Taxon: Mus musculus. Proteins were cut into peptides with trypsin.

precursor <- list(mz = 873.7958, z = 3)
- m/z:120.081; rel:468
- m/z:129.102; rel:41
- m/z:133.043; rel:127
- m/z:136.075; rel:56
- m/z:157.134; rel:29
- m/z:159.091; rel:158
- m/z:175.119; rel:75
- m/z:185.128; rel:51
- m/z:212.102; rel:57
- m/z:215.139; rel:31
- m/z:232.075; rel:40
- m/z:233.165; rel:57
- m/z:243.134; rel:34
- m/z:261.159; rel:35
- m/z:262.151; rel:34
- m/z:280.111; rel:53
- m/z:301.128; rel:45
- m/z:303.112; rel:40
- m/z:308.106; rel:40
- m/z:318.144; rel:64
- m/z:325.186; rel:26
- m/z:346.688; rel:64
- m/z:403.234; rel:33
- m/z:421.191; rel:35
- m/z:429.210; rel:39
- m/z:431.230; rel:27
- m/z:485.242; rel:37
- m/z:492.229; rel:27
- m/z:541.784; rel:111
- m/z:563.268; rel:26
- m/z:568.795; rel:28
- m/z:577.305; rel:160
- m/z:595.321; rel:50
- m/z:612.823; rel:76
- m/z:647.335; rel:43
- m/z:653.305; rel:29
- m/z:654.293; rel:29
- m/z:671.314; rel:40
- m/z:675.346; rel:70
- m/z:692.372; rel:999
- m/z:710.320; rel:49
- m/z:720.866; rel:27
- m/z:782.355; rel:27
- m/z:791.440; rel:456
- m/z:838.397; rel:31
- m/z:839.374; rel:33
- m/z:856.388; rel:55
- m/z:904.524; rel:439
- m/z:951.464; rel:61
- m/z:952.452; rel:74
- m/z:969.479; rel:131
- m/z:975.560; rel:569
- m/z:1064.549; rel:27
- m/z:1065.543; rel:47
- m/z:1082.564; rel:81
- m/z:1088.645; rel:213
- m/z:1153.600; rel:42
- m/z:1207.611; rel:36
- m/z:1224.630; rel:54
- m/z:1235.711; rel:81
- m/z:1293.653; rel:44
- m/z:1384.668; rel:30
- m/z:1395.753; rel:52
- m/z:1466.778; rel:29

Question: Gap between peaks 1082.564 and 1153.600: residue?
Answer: The two peaks differ by 71.036; this matches alanine (A), residue mass 71.037.

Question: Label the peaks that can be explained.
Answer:
- Imm-F, 120.081
- Imm-C(cam), 133.043
- Imm-Y, 136.075
- internal LA-CO, 157.134
- Imm-W, 159.091
- y1, 175.119
- internal LA, 185.128
- a2, 215.139
- internal AC[+57.0215], 232.075
- internal FI-CO, 233.165
- b2, 243.134
- internal FI, 261.159
- y2, 262.151
- internal C[+57.0215]F-CO, 280.111
- internal WN, 301.128
- internal AAC[+57.0215], 303.112
- internal C[+57.0215]F, 308.106
- internal PGY, 318.144
- y6²⁺, 346.688
- internal C[+57.0215]FI, 421.191
- b3, 429.210
- internal PGYI, 431.230
- internal AC[+57.0215]FI, 492.229
- y5-H2O, 577.305
- y5, 595.321
- b5-H2O, 653.305
- b5-NH3, 654.293
- b5, 671.314
- y6-NH3, 675.346
- y6, 692.372
- b6-H2O, 710.320
- b7-NH3, 782.355
- y7, 791.440
- b8-NH3, 839.374
- b8, 856.388
- y8, 904.524
- b9-H2O, 951.464
- b9-NH3, 952.452
- b9, 969.479
- y9, 975.560
- b10-H2O, 1064.549
- b10-NH3, 1065.543
- b10, 1082.564
- y10, 1088.645
- b11, 1153.600
- b12-NH3, 1207.611
- b12, 1224.630
- y11, 1235.711
- b13, 1384.668
- y12, 1395.753
- y13, 1466.778

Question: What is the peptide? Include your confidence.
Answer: ELWNQGAGLLAAC[+57.0215]FIAIVPGYISR
Est. probability: 99%

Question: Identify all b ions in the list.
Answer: b2, b3, b5, b8, b9, b10, b11, b12 and b13.